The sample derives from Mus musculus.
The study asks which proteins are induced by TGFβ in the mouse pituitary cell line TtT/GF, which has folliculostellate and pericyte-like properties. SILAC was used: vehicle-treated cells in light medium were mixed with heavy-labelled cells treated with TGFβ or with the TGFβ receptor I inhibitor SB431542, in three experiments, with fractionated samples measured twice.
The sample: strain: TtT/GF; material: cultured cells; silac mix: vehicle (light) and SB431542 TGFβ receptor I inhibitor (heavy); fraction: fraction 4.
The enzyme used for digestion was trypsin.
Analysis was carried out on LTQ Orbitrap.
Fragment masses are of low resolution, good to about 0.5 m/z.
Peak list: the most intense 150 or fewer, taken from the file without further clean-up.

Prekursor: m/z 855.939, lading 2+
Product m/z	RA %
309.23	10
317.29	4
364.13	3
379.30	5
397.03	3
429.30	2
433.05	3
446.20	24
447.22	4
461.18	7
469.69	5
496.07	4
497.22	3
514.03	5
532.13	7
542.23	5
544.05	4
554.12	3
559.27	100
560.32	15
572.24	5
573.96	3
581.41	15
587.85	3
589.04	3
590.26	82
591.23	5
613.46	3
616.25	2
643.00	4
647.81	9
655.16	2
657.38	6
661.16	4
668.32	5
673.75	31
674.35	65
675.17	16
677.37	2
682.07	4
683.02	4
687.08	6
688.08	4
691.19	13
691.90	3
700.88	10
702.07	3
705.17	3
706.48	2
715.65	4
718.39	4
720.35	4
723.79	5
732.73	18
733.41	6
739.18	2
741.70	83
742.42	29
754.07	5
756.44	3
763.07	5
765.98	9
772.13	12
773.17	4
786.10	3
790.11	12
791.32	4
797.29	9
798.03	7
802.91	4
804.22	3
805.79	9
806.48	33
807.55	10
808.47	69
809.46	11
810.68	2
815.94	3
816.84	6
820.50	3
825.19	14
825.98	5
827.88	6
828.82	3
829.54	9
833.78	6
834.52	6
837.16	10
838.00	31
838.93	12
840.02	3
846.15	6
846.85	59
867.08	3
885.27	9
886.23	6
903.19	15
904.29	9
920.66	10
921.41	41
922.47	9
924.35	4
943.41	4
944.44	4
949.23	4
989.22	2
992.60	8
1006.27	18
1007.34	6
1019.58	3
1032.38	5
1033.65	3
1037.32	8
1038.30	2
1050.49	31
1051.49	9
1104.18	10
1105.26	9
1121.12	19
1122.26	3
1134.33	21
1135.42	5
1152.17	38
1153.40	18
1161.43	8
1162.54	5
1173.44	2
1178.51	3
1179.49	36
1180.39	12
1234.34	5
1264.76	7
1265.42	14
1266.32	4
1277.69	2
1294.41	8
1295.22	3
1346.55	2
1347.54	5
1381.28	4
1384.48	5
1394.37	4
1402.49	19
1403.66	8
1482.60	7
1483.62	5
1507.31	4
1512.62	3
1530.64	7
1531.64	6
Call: VETSDEEIK(+6.02)DLHQR(+6.02) (99%)
Modified residues: a heavy SILAC label on K9 and a heavy SILAC label on R14; Matched intensity: 62%; Bonds covered: 13 of 13; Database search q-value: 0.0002; Protein match: Epoxide hydrolase 1 (Ephx1, Q9D379); Residues: 53-66; Species: Mus musculus; Measured neutral mass: 1709.863 Da; Order not shown by the fragments: none
What each peak is:
- y_4, 559.27
- y_12²⁺, 741.70
- y_9²⁺, 590.26
- y_6, 808.47
- y_5, 674.35
- p-H2O²⁺, 846.85
- y_7, 921.41
- b_10, 1152.17
- y_9, 1179.49
- y_13²⁺, 806.48
- y_8, 1050.49
- y_3, 446.20
- b_10-H2O, 1134.33
- b_12, 1402.49
- y_5 13C, 675.17
- y_9-H2O²⁺, 581.41
- b_8, 903.19
- y_4 13C, 560.32
- b_11, 1265.42
- y_11²⁺, 691.19
- b_7-H2O, 772.13
- y_9 13C, 1180.39
- b_7, 790.11
- y_6 13C, 809.46
- y_2, 309.23
- b_8 13C, 904.29
- b_8-H2O, 885.27
- y_10²⁺, 647.81
- y_8 13C, 1051.49
- b_13²⁺, 765.98
- y_7 13C, 922.47
- b_9, 1037.32
- y_9-H2O, 1161.43
- b_12 13C, 1403.66
- b_13, 1530.64
- y_12, 1482.60
- b_5, 532.13
- b_8-H2O 13C, 886.23
- b_13 13C, 1531.64
- b_12-H2O, 1384.48
- y_12 13C, 1483.62
- b_5-H2O, 514.03
- y_4-NH3, 542.23
- b_11 13C, 1266.32
- b_6, 661.16
- b_7-H2O 13C, 773.17
- y_3 13C, 447.22
- b_13-H2O, 1512.62
- b_9 13C, 1038.30